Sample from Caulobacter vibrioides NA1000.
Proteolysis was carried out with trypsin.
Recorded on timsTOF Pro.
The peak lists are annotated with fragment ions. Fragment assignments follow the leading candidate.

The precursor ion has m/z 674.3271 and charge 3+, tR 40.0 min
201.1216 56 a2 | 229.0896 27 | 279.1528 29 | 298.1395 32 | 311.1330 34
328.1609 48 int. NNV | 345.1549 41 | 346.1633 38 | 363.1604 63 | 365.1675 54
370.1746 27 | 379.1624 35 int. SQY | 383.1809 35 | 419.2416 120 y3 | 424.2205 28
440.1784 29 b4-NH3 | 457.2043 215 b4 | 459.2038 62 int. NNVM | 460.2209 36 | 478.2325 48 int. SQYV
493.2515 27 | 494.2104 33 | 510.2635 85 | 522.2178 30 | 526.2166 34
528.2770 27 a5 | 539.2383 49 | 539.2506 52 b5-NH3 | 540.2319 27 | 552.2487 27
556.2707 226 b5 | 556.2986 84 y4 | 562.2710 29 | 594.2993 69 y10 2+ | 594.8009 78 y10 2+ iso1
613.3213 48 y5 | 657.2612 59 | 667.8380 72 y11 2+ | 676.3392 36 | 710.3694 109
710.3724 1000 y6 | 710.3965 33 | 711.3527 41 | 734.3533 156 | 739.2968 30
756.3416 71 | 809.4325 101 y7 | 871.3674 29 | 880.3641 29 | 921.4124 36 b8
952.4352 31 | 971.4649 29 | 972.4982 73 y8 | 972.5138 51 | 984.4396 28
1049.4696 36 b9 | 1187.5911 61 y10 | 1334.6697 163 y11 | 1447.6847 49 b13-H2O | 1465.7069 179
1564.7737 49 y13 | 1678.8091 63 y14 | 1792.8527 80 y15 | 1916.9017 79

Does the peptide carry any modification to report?
No modification to report.

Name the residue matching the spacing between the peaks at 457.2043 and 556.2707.
Gap: 99.0664 | Match: valine (V) | Residue mass: 99.0684

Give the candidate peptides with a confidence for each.
#1 DINNVMFSQYVPGHPFR (confident)

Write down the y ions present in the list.
y3, y4, y5, y6, y7, y8, y10, y11, y13, y14 and y15.